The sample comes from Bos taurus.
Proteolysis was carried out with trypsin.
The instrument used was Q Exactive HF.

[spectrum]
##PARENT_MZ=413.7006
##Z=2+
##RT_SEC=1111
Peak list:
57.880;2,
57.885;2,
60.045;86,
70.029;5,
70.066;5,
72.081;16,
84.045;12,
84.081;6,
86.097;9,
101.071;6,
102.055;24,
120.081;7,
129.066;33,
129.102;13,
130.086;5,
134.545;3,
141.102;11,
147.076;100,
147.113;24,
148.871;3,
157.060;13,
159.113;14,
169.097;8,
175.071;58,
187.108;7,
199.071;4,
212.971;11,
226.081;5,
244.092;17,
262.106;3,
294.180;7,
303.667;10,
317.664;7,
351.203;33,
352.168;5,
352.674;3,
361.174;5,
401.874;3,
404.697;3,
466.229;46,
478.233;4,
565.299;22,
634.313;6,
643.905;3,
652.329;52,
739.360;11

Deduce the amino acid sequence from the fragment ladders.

The neutral mass calculated from the precursor m/z 413.7006 and charge 2+ is 825.387 Da.

Reading the y ions from the C-terminus, with water plus a proton (19.018) as the start:
y1 147.113: +128.095 = K
y2 294.180: +147.067 = F
y3 351.203: +57.023 = G
y4 466.229: +115.026 = D
y5 565.299: +99.070 = V
y6 652.329: +87.030 = S
y7 739.360: +87.031 = S
Last y ion to MH+: 87.03 = S

b series, N-terminal residue first, counted from a proton (1.007):
b(n) 175.071: +174.064 = a gap consistent with C(+71.04), or S + S
b(n) 262.106: +87.035 = S
b(n) 361.174: +99.068 = V

Spectrum assigned to SSSVDGFK (calc. 825.387 Da).

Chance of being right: 99%
Labelled peaks:
  147.113 y1
  294.180 y2
  351.203 y3
  466.229 y4
  565.299 y5
  652.329 y6
  739.360 y7
  175.071 b2
  262.106 b3
  361.174 b4
  129.102 y1-H2O
  130.086 y1-NH3
  634.313 y6-H2O
  317.664 y6-H2O++
  157.060 b2-H2O
  244.092 b3-H2O
  60.045 a1
  147.076 a2
  404.697 precursor-H2O++
  159.113 internal SV-CO
  169.097 internal SV-H2O
  187.108 internal SV
  72.081 immonium V
  84.081 immonium K-NH3
  120.081 immonium F